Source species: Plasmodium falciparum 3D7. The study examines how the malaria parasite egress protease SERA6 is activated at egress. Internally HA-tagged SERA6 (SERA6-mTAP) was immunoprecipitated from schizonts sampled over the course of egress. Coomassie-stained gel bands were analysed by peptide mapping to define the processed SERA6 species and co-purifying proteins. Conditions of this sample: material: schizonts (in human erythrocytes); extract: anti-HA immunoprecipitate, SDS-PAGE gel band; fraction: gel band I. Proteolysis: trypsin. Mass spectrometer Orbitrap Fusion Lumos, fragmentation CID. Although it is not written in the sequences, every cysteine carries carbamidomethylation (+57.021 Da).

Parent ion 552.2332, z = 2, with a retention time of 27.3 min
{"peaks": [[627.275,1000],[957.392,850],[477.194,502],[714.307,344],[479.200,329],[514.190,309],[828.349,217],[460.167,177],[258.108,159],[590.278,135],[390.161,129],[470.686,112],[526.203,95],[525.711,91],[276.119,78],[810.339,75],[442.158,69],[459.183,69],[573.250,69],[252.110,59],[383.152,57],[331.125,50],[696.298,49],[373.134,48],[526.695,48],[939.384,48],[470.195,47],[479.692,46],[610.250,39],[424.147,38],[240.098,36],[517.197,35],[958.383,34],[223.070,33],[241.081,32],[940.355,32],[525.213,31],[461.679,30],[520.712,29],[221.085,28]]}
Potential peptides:
1. NHMMLSNEQ, very strong, 99%
Mods: none
Chemical formula: C43H70N14O16S2
Theoretical neutral mass: 1102.4536 Da
Protein: Merozoite surface protein MSA180 (PF3D7_1014100, Q8IJQ4)
Residues: 1221-1229
Organism: Plasmodium falciparum
Measured neutral mass: 1102.452 Da
Cleavage: one end was not made by the enzyme
Order taken from the database: N1-H2
Annotated peaks: b2 (252.11), y2-H2O (258.11), y2 (276.12), internal-SNE (331.13), y3-NH3 (373.13), b3 (383.15), y3 (390.16), y4-H2O (459.18), y4-NH3 (460.17), b8-H2O^2 (470.20), b8-NH3^2 (470.69), y4 (477.19), b8^2 (479.20), b4 (514.19), y5-NH3 (573.25), y5 (590.28), b5-NH3 (610.25), b5 (627.28), b6-H2O (696.30), b6 (714.31), b7-H2O (810.34), b7 (828.35), b8-H2O (939.38), b8 (957.39)